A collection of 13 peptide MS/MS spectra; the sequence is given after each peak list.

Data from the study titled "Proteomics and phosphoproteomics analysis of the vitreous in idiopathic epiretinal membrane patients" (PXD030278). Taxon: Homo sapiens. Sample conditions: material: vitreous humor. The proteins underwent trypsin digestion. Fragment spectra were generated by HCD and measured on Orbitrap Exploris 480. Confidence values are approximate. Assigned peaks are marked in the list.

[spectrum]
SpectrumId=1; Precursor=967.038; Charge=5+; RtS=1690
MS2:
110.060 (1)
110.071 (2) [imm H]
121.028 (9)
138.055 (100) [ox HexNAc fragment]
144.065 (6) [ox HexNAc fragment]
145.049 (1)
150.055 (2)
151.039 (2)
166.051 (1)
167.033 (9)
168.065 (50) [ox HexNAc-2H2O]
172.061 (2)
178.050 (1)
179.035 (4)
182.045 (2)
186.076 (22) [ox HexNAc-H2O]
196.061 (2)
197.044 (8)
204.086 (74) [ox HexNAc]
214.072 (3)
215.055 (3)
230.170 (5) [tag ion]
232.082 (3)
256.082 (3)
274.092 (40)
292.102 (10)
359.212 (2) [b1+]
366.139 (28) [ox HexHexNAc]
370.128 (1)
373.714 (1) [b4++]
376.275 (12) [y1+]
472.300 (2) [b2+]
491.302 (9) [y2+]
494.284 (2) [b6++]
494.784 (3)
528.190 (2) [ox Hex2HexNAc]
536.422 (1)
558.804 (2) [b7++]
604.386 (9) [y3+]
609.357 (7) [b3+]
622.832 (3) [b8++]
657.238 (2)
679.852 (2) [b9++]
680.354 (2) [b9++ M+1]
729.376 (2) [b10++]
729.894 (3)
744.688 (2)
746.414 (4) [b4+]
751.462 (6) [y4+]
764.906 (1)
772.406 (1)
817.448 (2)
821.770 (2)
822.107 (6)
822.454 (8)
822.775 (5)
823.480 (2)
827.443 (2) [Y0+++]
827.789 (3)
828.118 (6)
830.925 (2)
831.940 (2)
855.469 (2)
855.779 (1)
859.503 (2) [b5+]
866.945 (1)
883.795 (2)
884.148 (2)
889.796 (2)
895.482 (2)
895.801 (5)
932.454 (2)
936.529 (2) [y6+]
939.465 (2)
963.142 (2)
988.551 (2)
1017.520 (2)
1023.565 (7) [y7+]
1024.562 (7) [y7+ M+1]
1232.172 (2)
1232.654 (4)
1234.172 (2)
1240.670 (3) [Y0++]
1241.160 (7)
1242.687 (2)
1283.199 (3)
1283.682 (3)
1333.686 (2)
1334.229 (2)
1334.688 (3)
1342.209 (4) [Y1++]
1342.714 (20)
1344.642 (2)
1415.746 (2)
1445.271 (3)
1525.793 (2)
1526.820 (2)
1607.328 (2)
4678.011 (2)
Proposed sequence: (tmt)-ELHHLQEQNVSNAFLDK(tmt) plus an N-glycan near 2351 Da; its composition is open
Match probability: 90%
Runners-up: none

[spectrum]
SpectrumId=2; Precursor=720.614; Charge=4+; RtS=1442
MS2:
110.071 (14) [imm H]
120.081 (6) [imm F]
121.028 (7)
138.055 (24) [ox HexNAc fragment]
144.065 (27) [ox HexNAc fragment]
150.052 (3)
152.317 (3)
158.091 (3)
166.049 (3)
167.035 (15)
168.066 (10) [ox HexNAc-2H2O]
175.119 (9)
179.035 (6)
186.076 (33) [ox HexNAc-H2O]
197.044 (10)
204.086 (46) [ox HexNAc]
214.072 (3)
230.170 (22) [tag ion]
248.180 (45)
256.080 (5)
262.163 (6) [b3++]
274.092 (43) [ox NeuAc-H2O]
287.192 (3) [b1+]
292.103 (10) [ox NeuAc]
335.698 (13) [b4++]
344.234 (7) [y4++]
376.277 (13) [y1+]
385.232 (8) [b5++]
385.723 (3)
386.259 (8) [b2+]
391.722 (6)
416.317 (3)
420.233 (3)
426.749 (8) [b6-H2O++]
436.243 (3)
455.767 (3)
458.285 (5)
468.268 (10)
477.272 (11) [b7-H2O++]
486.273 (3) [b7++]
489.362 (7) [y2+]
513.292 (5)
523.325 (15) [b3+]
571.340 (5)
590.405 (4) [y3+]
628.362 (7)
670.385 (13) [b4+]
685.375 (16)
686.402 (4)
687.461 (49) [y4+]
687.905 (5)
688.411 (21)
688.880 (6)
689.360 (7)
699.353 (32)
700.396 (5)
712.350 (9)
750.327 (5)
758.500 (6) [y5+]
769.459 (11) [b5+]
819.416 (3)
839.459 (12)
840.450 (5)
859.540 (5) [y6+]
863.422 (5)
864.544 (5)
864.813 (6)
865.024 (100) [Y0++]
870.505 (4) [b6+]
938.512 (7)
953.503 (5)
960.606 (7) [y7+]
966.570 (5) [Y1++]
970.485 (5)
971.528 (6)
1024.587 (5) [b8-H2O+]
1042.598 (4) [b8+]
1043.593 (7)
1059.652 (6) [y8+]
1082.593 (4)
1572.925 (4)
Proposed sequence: (tmt)-GVHFVTTAPTLK(tmt) with O-linked sugar of composition HexNAc2Hex1NeuAc2 (+1150.402 Da); the site is not settled
Match probability: 90%
Runners-up: none

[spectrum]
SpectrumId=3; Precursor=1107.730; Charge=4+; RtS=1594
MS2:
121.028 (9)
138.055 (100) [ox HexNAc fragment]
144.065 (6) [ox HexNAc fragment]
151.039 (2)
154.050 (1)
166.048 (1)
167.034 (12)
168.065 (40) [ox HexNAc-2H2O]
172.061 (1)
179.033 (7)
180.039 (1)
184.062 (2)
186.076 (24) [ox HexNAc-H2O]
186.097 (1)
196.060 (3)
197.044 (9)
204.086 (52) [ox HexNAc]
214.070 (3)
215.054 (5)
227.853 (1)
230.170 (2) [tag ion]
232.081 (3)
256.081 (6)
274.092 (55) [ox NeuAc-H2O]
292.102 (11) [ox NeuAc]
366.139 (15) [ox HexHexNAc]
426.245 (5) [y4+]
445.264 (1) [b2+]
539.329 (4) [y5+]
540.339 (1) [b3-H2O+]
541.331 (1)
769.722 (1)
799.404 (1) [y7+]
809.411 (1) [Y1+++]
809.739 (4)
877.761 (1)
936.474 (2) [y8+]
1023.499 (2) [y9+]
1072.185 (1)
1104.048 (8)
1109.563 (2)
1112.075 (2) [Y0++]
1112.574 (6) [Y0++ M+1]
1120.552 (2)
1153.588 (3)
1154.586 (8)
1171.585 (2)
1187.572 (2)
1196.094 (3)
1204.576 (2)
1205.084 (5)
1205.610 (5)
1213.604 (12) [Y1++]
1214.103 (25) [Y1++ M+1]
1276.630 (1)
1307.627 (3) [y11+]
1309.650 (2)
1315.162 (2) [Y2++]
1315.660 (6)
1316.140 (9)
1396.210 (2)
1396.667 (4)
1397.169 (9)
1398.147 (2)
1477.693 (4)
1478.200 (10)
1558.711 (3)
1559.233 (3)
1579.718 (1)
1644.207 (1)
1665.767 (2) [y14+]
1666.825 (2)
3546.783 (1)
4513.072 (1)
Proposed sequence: (tmt)-TN(HexNAc4Hex5NeuAc2)ITQEHFSHMELPGPR
Match probability: 90%
Runners-up: none
Formula: C178[13C]4H288N33[15N]O90S

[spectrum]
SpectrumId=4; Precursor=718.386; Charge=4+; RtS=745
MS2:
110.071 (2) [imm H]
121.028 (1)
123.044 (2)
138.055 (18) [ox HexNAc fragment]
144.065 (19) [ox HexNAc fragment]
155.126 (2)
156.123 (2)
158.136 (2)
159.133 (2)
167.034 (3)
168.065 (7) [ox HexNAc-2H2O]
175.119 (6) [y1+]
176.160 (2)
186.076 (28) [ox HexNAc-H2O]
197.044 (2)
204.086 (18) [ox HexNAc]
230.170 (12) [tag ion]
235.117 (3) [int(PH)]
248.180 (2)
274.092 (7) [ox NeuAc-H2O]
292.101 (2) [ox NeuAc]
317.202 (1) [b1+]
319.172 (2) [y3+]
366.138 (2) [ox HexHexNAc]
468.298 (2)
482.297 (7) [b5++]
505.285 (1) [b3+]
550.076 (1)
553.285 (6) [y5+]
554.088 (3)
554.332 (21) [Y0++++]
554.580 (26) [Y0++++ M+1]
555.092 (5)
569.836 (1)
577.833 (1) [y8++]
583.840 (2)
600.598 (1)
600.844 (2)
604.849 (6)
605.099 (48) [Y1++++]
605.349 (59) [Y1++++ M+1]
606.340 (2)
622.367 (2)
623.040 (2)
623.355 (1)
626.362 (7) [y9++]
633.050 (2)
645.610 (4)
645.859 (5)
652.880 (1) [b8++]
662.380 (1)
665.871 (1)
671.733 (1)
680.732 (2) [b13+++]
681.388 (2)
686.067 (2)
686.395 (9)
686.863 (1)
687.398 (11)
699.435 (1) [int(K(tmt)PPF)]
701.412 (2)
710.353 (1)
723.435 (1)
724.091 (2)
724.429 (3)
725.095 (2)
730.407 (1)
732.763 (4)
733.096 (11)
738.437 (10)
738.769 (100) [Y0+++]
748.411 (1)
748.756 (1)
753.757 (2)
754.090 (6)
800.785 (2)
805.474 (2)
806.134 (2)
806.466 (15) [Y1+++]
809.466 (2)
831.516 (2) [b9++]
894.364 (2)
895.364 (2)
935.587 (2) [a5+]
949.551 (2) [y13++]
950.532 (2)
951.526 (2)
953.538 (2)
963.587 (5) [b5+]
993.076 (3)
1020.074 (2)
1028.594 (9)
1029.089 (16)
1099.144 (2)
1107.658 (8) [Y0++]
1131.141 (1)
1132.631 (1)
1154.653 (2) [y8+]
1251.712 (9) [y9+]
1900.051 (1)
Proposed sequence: (tmt)-SSTTK(tmt)PPFK(tmt)PHGSR, carrying O-linked sugar of composition HexNAc1Hex1NeuAc1 (+656.228 Da) at an undetermined site
Match probability: 90%
Runners-up: none

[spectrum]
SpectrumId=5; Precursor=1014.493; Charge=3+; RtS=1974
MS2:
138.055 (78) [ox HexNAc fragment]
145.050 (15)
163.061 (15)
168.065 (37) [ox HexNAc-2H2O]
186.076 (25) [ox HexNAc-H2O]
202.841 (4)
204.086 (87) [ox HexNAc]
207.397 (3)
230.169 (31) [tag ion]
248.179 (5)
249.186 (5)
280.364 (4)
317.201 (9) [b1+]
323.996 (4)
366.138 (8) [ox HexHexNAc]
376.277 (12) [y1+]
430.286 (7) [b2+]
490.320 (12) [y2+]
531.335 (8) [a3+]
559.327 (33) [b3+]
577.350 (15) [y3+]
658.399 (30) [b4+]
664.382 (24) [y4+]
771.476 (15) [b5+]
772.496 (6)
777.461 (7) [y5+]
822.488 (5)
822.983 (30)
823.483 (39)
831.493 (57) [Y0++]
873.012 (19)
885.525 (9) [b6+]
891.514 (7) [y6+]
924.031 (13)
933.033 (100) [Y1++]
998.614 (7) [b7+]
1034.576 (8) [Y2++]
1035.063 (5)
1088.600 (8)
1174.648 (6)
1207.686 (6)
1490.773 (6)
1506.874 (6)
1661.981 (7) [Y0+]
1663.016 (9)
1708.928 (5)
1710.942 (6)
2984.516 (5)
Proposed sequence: (tmt)-SLEVLN(HexNAc2Hex6)LSSNK(tmt) with an M+1 precursor
Match probability: 90%
Runners-up: none
Formula: C119[13C]8H216N18[15N]2O63

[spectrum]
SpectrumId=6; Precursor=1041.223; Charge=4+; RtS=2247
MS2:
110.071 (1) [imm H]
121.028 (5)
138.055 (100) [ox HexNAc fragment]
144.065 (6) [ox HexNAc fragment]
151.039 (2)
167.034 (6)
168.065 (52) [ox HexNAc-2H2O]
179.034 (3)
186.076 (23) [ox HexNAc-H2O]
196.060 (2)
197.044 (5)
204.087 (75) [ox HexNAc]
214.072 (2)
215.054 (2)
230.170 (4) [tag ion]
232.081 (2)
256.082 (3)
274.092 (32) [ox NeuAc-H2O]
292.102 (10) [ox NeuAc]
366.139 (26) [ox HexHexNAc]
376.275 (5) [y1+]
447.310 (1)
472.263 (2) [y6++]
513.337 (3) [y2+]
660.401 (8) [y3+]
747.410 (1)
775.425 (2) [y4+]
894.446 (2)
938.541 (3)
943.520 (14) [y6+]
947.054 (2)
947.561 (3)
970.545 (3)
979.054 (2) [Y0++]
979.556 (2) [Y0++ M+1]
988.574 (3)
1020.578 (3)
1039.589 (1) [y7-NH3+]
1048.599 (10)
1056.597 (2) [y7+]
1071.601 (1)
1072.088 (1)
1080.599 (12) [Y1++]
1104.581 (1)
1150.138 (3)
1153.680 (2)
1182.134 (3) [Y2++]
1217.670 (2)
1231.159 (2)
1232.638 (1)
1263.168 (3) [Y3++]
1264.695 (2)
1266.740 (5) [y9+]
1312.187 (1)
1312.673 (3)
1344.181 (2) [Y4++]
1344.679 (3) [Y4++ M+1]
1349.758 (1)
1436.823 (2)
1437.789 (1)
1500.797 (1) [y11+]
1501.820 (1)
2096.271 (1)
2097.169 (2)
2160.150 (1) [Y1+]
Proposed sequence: (tmt)-N(HexNAc4Hex5NeuAc2)LSM(ox)PLLPADFHK(tmt)
Match probability: 90%
Runners-up: none
Formula: C168[13C]8H283N25[15N]2O84S

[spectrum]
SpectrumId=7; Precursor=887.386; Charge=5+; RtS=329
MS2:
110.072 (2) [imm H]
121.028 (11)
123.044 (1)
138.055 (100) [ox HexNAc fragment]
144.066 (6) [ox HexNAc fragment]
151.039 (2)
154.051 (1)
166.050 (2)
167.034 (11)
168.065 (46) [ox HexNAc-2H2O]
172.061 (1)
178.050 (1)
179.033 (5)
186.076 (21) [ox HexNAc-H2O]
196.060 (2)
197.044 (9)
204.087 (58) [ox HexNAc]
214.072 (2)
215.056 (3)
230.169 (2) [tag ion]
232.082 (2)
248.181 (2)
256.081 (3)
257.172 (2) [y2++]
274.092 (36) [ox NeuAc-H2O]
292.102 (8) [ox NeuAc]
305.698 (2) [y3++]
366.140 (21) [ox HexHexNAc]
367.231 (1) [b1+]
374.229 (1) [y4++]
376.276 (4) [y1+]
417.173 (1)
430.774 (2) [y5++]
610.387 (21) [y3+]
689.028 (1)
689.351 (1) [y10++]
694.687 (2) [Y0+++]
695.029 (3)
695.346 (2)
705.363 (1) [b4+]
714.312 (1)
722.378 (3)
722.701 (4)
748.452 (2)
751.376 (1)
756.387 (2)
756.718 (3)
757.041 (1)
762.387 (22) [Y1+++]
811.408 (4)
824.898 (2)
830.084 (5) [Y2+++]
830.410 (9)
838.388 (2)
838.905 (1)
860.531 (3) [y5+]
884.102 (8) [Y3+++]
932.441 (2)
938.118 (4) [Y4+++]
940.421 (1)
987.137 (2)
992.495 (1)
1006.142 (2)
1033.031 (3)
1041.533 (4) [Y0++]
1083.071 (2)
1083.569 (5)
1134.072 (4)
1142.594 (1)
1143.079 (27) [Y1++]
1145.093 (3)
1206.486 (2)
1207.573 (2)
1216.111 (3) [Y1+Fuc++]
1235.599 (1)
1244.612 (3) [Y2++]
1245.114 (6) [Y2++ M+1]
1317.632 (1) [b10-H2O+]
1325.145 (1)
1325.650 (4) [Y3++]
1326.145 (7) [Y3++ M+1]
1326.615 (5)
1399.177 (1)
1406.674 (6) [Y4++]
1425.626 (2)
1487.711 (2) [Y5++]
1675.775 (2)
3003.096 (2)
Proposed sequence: (tmt)-HSHNNNSSDLHPHK(tmt) plus an N-glycan of composition HexNAc4Hex5Fuc1NeuAc2 (+2350.830 Da), site not determined
Match probability: 90%
Runners-up: none

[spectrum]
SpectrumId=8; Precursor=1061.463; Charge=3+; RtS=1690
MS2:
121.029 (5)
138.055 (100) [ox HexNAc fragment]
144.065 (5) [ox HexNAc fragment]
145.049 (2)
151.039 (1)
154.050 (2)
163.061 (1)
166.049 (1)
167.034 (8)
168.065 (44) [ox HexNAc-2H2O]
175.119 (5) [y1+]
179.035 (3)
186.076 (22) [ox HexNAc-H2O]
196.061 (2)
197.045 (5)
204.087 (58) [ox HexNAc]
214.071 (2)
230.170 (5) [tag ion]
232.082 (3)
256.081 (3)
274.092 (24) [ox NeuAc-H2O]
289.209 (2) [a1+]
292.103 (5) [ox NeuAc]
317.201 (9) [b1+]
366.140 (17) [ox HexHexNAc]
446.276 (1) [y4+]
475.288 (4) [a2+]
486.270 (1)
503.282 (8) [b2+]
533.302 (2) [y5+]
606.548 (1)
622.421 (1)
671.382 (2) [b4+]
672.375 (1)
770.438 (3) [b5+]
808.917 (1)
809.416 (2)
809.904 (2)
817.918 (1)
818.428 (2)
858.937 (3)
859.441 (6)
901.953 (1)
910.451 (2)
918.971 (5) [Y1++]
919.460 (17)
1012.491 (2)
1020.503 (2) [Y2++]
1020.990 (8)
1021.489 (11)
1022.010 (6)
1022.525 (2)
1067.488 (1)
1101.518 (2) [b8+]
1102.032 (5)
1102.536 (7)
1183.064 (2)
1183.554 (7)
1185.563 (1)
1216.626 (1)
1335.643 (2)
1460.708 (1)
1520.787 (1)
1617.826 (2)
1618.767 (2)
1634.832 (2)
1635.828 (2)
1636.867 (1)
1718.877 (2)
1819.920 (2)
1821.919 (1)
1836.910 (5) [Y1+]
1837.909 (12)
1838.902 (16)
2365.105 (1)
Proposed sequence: (tmt)-SWPAVGN(HexNAc3Hex4NeuAc1)C(cam)SSALR
Match probability: 90%
Runners-up: none
Formula: C126[13C]4H209N24[15N]O64S

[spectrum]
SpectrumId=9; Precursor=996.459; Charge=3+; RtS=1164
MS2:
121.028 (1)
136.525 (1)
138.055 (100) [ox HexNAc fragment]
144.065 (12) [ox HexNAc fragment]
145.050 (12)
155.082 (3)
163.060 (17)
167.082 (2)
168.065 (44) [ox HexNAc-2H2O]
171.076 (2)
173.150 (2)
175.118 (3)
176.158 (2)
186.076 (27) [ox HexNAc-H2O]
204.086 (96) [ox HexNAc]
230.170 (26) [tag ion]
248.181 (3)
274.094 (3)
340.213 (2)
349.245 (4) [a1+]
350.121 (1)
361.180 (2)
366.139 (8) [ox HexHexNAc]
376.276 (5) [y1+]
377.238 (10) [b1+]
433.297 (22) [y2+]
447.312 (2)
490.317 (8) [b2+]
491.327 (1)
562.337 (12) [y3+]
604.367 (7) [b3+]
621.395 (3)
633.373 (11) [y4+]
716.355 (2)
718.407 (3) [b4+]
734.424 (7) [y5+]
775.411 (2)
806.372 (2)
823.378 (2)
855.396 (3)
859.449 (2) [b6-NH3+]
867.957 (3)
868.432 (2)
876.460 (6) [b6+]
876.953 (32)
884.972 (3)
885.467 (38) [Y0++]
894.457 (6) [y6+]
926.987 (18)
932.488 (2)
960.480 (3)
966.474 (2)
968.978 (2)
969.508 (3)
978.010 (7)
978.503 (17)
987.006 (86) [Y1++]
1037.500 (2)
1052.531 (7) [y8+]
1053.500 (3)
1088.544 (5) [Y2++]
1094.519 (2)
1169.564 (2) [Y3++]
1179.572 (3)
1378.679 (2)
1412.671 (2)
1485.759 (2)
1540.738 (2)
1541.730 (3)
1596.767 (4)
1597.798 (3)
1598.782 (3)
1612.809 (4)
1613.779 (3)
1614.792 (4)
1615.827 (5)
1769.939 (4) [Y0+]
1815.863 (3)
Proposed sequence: (tmt)-FLNN(HexNAc2Hex5)GTC(cam)TAEGK(tmt) with an M+1 precursor
Match probability: 90%
Runners-up: none
Formula: C116[13C]8H202N20[15N]2O59S

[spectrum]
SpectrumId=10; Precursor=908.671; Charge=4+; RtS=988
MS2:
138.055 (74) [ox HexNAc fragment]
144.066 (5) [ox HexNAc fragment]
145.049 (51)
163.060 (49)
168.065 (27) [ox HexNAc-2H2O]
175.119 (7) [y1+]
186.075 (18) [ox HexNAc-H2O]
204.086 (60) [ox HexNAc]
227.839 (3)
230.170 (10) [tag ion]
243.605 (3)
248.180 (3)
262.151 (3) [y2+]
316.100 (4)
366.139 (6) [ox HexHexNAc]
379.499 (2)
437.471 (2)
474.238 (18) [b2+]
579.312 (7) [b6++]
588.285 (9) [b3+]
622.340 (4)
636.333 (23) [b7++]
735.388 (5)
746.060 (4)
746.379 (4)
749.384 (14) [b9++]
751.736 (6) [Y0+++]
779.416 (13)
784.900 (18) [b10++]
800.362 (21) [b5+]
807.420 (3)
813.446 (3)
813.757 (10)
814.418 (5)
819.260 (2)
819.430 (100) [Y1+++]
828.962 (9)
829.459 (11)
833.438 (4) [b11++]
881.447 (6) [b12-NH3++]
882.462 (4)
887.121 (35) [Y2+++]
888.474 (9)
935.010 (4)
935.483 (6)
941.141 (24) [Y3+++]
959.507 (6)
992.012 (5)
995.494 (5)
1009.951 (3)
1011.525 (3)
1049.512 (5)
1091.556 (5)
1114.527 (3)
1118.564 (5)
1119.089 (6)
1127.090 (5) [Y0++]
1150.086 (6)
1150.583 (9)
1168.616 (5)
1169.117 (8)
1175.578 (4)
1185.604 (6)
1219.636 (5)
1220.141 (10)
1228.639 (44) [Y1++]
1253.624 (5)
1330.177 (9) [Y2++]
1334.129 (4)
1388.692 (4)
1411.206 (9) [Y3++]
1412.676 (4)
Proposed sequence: (tmt)-EDNPDK(tmt)NPEAPLN(HexNAc2Hex6)VSR
Match probability: 90%
Runners-up: none
Formula: C142[13C]8H245N27[15N]2O73

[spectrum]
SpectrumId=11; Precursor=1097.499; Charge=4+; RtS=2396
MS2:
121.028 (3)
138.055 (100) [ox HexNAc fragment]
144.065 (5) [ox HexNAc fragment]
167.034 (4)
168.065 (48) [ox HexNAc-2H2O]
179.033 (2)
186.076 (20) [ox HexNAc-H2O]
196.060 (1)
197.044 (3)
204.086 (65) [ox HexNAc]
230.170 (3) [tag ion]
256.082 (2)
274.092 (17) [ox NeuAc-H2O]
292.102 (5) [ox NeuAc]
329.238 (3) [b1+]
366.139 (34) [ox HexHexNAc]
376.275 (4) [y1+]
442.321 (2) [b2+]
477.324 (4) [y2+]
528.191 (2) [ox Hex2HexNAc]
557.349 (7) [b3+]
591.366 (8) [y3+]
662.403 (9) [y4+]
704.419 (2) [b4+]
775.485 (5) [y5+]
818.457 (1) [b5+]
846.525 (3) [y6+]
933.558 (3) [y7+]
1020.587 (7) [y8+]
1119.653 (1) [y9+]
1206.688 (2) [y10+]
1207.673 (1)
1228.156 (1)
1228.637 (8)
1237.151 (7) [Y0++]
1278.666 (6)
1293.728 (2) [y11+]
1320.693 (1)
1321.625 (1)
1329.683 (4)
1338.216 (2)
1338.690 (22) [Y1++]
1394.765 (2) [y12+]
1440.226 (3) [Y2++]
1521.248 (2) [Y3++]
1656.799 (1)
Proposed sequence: (tmt)-VIDFN(HexNAc4Hex5NeuAc1)C(cam)TTSSVSSALANTK(tmt)
Match probability: 90%
Runners-up: none
Formula: C173[13C]8H298N30[15N]2O89S

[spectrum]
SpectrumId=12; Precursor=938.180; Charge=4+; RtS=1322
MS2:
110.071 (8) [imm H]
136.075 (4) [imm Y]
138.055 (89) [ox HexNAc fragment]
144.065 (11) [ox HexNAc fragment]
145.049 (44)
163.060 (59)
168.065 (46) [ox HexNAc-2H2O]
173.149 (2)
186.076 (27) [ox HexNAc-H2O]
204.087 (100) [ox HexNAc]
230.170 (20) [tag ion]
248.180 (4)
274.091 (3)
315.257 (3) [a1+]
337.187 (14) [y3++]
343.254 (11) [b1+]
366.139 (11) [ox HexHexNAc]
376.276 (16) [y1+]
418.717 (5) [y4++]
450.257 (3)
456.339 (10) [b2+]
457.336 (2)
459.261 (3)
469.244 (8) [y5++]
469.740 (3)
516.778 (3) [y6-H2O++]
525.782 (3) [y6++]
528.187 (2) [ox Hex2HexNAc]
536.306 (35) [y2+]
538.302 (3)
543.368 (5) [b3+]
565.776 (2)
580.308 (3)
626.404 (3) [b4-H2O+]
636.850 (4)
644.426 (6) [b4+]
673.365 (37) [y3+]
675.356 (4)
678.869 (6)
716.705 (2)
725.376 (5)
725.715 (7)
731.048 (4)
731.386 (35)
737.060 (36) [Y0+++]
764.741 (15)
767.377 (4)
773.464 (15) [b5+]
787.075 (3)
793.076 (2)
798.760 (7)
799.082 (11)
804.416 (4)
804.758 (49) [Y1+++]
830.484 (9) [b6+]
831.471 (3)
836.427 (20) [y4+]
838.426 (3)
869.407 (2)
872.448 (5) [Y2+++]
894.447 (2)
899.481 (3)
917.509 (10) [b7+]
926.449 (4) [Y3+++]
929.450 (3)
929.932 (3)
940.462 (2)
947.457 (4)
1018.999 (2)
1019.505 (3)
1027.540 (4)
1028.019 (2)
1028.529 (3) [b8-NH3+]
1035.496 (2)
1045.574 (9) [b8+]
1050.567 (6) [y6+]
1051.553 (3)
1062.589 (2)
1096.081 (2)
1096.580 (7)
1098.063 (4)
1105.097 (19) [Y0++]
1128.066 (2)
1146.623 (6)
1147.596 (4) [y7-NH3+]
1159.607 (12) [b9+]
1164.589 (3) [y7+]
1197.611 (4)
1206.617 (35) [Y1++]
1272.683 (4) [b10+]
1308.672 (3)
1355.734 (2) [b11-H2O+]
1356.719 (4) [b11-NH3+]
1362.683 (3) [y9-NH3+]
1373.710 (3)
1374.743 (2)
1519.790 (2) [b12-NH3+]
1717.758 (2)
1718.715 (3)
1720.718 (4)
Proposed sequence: (tmt)-LLSTEGSQN(HexNAc2Hex7)ITYHC(cam)K(tmt)
Match probability: 90%
Runners-up: none
Formula: C148[13C]8H255N25[15N]2O75S

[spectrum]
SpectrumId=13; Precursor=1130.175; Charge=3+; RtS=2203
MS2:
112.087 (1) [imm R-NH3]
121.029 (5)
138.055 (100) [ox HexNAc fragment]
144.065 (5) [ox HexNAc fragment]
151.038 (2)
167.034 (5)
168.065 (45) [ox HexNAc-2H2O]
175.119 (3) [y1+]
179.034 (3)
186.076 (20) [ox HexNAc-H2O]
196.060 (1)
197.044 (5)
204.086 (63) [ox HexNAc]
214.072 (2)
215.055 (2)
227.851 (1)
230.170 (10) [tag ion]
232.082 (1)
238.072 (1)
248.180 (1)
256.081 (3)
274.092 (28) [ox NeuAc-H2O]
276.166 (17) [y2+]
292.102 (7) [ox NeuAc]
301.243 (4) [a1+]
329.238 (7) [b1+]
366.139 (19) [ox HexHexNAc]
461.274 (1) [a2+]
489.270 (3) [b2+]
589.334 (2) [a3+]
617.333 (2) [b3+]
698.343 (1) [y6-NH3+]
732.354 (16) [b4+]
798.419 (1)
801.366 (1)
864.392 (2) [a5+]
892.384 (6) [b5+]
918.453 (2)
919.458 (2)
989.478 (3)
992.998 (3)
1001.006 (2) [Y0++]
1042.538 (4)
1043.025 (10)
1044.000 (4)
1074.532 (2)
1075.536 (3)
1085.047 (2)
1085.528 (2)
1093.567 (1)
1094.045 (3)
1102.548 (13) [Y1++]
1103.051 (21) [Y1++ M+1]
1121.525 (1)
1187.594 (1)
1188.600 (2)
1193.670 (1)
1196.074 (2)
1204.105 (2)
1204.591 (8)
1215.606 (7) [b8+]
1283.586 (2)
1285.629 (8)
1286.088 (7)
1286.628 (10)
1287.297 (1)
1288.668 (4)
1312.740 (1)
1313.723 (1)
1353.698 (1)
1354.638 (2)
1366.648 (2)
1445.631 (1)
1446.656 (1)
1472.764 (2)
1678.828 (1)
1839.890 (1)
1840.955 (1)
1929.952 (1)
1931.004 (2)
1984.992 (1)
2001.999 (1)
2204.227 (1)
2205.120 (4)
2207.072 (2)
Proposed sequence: (tmt)-VC(cam)QDC(cam)PLLAPLN(HexNAc3Hex3NeuAc1)DTR with an M+1 precursor
Match probability: 90%
Runners-up: none
Formula: C134[13C]4H228N27[15N]O65S2